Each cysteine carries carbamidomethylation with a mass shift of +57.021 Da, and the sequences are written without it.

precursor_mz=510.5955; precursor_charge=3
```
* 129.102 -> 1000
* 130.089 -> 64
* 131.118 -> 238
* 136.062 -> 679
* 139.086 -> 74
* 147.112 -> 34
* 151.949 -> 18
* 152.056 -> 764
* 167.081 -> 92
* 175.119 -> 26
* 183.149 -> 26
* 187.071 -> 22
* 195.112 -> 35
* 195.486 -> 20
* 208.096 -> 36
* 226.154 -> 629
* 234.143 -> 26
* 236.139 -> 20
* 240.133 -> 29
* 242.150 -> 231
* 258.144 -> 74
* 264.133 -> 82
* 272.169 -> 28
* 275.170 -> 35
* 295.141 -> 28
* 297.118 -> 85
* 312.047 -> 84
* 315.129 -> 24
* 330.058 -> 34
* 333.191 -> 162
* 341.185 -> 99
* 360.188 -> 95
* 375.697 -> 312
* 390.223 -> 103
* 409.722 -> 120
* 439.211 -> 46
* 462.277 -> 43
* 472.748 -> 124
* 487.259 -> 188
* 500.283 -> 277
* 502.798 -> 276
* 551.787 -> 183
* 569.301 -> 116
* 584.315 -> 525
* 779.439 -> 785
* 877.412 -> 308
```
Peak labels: 147.11: y1 +K; 275.17: y2 +Q; 500.28: y4 +PQ; 877.41: y7 +PIS(+79.97); 439.21: y7++; 551.79: y9++ +PK; 242.15: b2 +LQ; 129.10: y1-H2O; 258.14: y2-NH3; 569.30: y5-H3PO4; 779.44: y7-H3PO4; 390.22: y7-H3PO4++; 502.80: y9-H3PO4++; 315.13: internal QAD
Proposed peptides:
1. LQADPKPIS(+79.97)PQQK | confident, 99%
Mods: phosphorylation on S9
Monoisotopic mass: 1528.7651 Da
Error: -0.3 ppm
Protein match: Protein cordon-bleu (COBL, O75128)
Measured neutral mass: 1528.765 Da
Residues whose order the peaks leave open: L1-Q2, A3-D4, P5-K6, P7-S9, P10-Q11

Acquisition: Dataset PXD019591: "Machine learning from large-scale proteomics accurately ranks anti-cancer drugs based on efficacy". organism=Homo sapiens. Recorded for this sample: material: cancer cell line. Enzymatic digestion was performed using trypsin. Instrument: Q Exactive Plus.